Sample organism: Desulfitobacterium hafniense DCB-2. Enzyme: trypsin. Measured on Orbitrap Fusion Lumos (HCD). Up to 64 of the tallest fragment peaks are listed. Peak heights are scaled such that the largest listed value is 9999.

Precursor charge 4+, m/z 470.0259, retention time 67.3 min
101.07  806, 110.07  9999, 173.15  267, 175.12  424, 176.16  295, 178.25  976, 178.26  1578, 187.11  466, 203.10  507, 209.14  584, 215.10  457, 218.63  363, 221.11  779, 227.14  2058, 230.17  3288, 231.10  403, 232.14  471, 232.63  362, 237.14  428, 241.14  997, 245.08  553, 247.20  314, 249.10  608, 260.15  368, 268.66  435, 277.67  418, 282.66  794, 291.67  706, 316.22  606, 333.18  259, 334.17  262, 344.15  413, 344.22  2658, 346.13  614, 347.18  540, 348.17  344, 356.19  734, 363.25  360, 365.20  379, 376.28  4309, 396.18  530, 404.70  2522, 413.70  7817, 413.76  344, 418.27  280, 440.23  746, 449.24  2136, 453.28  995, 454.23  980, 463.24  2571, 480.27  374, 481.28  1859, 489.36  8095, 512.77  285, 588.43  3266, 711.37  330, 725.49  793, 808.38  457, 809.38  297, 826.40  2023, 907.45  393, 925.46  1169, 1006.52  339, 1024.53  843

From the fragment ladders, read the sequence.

Taking the precursor at m/z 470.0259 with its charge of 4+, we get a neutral mass of 1876.074 Da.

y series read C-terminus first; origin at water plus a proton (19.018):
y1 376.28: +357.26 = K(+229.16)
y2 489.36: +113.08 = L/I
y3 588.43: +99.07 = V
y4 725.49: +137.06 = H
Taking the last y ion from MH+ leaves 1151.59 = a gap, not read here

b ions, from the N-terminus, starting at a proton (1.007):
b1 344.22: +343.21 = N with the terminal +229.16
b2 481.28: +137.06 = H
b4 711.37: +230.09 = possibly E + T, or M + V (order not shown)
b5 826.40: +115.03 = D
b6 925.46: +99.06 = V
b7 1024.53: +99.07 = V

Between the cleavages of b 1024.53 and y 725.49, by the precursor mass: 128.07 = Q

Sequence with mass gaps: (+229.16)-NH(230.09 Da)DVVQHVLK(+229.16). Each L may be isoleucine.

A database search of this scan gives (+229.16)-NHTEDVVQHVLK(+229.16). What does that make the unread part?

TE weighs 230.090, for the gap of 230.09.
Calculated mass 1876.057 Da; observed 1876.074 Da.

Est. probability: 99%
What each peak is: 110.07: imm. H; 489.36: y2; 413.70: b5^2; 376.28: y1; 230.17: cleaved tag; 588.43: y3; 344.22: b1; 463.24: b6^2; 404.70: b5-H2O^2; 826.40: b5; 481.28: b2; 925.46: b6; 241.14: b2^2; 453.28: a2; 454.23: b6-H2O^2; 1024.53: b7; 101.07: imm. Q; 282.66: b3-H2O^2; 725.49: y4; 356.19: b4^2; 291.67: b3^2; 346.13: int. TED; 316.22: a1; 209.14: int. HV-CO; 245.08: int. ED; 347.18: b4-H2O^2; 203.10: int. TE-CO; 187.11: int. DV-CO; 215.10: int. DV; 808.38: b5-H2O; 237.14: int. HV; 344.15: int. EDV; 231.10: int. TE; 907.45: b6-H2O; 365.20: int. VQH; 232.63: b2-NH3^2; 363.25: y4^2; 1006.52: b7-H2O; 711.37: b4; 809.38: b5-NH3; 512.77: b7^2